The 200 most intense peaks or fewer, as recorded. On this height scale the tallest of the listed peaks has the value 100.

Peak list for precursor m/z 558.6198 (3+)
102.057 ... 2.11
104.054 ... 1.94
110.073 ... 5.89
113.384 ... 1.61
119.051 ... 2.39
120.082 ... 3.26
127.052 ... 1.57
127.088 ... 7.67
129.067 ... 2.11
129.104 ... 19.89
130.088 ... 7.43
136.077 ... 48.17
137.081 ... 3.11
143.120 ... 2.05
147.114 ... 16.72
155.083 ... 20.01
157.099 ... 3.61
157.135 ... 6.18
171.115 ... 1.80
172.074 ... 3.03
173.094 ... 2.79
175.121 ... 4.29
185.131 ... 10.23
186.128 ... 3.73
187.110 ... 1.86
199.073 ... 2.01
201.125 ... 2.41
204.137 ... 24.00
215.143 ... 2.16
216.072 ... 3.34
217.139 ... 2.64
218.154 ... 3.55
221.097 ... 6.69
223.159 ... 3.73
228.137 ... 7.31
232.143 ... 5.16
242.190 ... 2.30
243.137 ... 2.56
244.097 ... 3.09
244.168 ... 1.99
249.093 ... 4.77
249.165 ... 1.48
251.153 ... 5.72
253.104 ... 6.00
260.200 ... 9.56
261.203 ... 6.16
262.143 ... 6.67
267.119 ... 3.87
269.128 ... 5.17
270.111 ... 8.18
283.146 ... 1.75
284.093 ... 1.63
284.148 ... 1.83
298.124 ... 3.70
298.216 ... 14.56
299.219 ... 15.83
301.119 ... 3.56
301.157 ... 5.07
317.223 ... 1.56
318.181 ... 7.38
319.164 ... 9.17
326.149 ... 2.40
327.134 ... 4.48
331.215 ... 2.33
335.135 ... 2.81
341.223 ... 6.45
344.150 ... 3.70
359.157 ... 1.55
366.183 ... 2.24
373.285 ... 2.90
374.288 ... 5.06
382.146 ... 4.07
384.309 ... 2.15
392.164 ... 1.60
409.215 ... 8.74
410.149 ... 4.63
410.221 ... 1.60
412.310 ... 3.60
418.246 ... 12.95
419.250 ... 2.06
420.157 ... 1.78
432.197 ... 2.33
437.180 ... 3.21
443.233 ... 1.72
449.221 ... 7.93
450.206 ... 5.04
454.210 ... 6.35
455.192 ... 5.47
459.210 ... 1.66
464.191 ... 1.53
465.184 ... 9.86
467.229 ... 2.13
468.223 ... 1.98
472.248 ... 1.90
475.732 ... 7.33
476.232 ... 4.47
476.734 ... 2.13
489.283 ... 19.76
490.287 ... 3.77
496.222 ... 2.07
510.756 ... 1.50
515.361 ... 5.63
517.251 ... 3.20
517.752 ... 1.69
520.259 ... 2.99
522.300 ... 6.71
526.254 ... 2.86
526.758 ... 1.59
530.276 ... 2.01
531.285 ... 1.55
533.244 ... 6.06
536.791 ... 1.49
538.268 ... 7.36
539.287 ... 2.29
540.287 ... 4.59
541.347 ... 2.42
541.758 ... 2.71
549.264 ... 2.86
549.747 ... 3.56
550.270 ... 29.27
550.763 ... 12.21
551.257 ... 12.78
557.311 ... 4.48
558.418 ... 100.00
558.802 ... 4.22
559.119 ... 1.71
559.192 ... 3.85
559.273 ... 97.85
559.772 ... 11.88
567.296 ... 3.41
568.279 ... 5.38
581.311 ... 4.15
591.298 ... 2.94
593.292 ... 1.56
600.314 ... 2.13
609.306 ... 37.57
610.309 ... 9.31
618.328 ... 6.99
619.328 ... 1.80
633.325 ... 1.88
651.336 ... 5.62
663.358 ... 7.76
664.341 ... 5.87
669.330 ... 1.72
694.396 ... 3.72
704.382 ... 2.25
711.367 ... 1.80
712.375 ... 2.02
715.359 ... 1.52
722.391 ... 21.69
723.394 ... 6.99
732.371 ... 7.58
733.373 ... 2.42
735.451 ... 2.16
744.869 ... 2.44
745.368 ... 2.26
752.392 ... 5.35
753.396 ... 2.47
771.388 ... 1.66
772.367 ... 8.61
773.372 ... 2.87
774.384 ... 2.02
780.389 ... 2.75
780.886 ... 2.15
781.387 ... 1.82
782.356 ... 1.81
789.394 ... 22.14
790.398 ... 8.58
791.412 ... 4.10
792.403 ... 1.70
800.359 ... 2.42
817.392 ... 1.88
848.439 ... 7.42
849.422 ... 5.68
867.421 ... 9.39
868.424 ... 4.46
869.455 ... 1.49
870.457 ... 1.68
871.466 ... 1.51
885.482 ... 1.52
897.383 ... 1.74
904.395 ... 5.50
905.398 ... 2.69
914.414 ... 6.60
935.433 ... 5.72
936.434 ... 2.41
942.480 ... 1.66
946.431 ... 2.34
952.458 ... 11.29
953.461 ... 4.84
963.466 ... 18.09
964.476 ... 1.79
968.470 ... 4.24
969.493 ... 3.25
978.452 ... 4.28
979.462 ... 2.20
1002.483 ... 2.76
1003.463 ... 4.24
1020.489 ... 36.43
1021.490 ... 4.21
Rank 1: HIDTAAIYGNEASVGR
Chance of being right: 99%
Elemental formula: C71H112N22O25; Monoisotopic mass: 1672.8169 Da; Bond coverage: 14 of 15; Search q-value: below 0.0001; Neutral mass: 1672.838 Da; Residues the ladder does not order: H1-I2
Explained peaks:
102.057 → imm(E)
110.073 → imm(H)
136.077 → imm(Y)
137.081 → imm(Y)+i
175.121 → y1
223.159 → a2
232.143 → y2
251.153 → b2
301.119 → int. GNE
301.157 → y6-17^2
331.215 → y3
359.157 → int. DTAA
366.183 → b3
418.246 → y4
419.250 → y4+i
443.233 → b8^2
449.221 → b4-18
467.229 → b4
468.223 → y9-17^2
489.283 → y5
490.287 → y5+i
520.259 → b5-18
538.268 → b5
581.311 → a6
591.298 → b6-18
593.292 → b11^2
600.314 → y6-18
609.306 → b6
610.309 → b6+i
618.328 → y6
619.328 → y6+i
694.396 → a7
704.382 → b7-18
722.391 → b7
723.394 → b7+i
732.371 → y7
733.373 → y7+i
771.388 → y8-18
772.367 → y8-17
773.372 → y8-17+i
789.394 → y8
790.398 → y8+i
935.433 → y9-17
936.434 → y9-17+i
942.480 → b9
952.458 → y9
953.461 → y9+i

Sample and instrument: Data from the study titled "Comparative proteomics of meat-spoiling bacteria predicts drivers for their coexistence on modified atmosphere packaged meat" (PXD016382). Sample details: material: bacterial cells; medium: meat simulation medium; time: exponential growth phase. Enzyme: trypsin. Tandem mass spectra were obtained on Q Exactive HF-X by means of HCD fragmentation.